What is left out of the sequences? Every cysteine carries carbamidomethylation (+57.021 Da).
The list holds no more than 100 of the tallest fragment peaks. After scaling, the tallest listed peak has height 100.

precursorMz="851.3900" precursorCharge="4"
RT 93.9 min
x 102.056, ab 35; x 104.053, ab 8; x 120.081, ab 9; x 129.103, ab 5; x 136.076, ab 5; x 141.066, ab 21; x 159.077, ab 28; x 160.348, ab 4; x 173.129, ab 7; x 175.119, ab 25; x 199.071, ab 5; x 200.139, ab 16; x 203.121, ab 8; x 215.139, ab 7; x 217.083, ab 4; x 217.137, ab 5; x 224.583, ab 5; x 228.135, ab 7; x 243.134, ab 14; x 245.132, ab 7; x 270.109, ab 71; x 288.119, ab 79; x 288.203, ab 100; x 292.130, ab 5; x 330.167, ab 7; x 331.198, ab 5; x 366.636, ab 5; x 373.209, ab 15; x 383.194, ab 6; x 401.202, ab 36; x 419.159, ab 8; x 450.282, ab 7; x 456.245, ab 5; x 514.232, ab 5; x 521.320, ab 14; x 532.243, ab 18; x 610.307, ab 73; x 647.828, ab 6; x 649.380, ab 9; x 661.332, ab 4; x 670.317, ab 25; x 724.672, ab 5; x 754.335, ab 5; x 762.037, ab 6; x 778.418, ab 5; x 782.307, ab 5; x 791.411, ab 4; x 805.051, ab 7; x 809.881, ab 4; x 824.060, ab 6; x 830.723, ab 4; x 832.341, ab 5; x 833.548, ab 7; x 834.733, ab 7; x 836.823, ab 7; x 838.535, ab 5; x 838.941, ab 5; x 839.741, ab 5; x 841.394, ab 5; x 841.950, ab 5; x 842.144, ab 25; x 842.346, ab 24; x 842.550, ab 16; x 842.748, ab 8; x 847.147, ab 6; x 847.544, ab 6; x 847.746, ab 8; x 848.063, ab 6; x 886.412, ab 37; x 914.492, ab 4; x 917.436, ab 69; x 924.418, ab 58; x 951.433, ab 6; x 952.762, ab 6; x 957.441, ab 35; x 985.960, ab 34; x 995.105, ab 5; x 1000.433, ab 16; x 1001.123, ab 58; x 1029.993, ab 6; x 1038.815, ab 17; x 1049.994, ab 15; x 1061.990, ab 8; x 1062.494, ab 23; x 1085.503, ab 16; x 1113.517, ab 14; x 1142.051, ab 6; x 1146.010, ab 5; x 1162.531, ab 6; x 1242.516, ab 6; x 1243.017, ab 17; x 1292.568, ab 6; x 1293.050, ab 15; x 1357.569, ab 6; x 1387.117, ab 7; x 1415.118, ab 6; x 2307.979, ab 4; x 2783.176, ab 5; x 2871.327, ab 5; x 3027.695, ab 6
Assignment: ASEIMVDDEELAQHPATTEDIRVCCQDIR with an M+1 precursor, fairly high, 90%
Modifications: only the fixed ones
Formula: C138H225N41O53S3
Bond coverage: 13 of 28
Measured neutral mass: 3401.531 Da (M+1 peak)
Residues whose order the peaks leave open: A1-S2, D7-E10, P15-D20, I21-D27
Labelled peaks: y1 = 175.119 | y2 = 288.203 | y9++ = 610.307 | y15++ = 917.436 | y16++ = 985.960 | y17++ = 1049.994 | y18++ = 1085.503 | y19++ = 1142.051 | y23+++ = 924.418 | y24+++ = 957.441 | y25+++ = 1001.123 | y26+++ = 1038.815 | b2 = 159.077 | b3 = 288.119 | b4 = 401.202 | b5 = 532.243 | b2-H2O = 141.066 | b3-H2O = 270.109 | b4-H2O = 383.194 | b5-H2O = 514.232 | a4 = 373.209 | internal-SE-H2O = 199.071 | internal-EI-CO = 215.139 | internal-SE = 217.083 | internal-IM-CO = 217.137 | internal-EI = 243.134 | internal-IM = 245.132 | internal-SEI = 330.167 | imm. E = 102.056 | imm. M = 104.053

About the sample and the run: The sample material stems from Homo sapiens. The study develops serial RNA interactome capture (serIC), repeated oligo-dT purification of UV-crosslinked poly(A) RNA-protein complexes, and applies it to nuclei of proliferating K562 cells to define the nuclear RNA-binding proteome. UV-crosslinked samples are compared with non-crosslinked controls across several replicate experiments. Whole proteomes of nuclear and cytoplasmic fractions are also measured for protein abundance. Digestion: trypsin. Fragmentation technique: HCD.